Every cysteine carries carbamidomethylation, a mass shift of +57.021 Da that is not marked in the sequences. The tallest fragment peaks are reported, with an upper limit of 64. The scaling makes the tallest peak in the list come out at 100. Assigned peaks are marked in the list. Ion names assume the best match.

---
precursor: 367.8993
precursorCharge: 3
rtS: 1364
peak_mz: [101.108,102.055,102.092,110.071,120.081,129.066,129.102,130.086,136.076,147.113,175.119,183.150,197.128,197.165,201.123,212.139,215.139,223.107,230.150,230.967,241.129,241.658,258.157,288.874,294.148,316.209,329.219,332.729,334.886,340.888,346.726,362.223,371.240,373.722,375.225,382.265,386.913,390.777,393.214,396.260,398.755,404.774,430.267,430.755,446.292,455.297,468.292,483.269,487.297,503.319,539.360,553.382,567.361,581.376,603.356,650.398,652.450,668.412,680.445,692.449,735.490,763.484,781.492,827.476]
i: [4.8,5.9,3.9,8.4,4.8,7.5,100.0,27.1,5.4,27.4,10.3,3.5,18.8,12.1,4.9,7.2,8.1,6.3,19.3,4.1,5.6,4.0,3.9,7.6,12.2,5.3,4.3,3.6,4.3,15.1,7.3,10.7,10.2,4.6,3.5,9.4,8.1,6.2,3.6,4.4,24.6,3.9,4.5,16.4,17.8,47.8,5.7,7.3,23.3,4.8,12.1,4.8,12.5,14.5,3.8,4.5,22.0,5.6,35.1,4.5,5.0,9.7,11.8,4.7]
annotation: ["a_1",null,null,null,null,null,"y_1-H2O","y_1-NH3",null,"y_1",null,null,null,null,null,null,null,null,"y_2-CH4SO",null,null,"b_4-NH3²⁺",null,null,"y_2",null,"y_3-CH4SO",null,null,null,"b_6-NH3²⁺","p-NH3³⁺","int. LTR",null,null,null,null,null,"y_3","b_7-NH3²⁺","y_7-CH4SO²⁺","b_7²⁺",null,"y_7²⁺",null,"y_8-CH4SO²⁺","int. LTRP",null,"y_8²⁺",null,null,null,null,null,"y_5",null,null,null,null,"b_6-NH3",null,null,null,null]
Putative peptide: KLTRPLVM[+15.9949]K, 99%
Modified residues: oxidation on M8; Formula: C49H92N14O12S; Monoisotopic mass: 1100.6740 Da; Intensity explained: 50%; Cleavages seen: 6 of 8; Protein: Copine-3 (CPNE3, O75131); Position in protein: 110-118; Neutral mass: 1100.676 Da; Order not shown by the fragments: T3-R4, P5-L6

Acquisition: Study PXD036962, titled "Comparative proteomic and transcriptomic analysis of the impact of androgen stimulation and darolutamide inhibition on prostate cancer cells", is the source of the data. Organism(s): Homo sapiens. Sample conditions: strain: VCaP; material: prostate cancer cell line. Proteolytic enzyme: trypsin. The instrument in this experiment was Q Exactive Plus; ions were fragmented by HCD.